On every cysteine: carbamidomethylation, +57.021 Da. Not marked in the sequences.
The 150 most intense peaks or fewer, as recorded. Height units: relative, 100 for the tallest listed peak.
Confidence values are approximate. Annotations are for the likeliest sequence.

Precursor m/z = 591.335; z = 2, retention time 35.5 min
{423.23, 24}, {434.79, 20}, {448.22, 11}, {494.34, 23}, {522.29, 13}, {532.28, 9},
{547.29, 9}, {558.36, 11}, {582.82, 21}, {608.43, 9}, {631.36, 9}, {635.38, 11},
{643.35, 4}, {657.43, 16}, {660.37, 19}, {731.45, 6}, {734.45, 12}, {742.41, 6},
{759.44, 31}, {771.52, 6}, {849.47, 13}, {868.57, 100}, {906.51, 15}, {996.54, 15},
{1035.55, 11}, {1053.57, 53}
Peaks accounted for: 423.23 [y3], 448.22 [b4], 522.29 [y4], 547.29 [b5], 582.82 [parent-17^2], 635.38 [y5], 643.35 [b6-17], 660.37 [b6], 731.45 [a7], 734.45 [y6], 742.41 [b7-17], 759.44 [b7], 849.47 [y7], 906.51 [b8], 996.54 [y8], 1035.55 [b9], 1053.57 [y9]
Peptide: KGFDVLVFEK
Certainty: very high, 99%
Alternative assignments: none in contention
Modified residues: none
Calculated monoisotopic mass: 1180.6492 Da
Intensity explained: 57%
Bonds covered: 9 of 9
Precursor neutral mass: 1180.655 Da
Order taken from the database: none

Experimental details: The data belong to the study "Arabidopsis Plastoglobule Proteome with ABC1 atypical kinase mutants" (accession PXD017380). In terms of species, the sample is from Arabidopsis thaliana. Experimental condition: strain: Col-0; time: 2.5 weeks growth; medium: soil, 16 hour photoperiod. Proteins were subjected to digestion with trypsin. Which instrument? Q Exactive.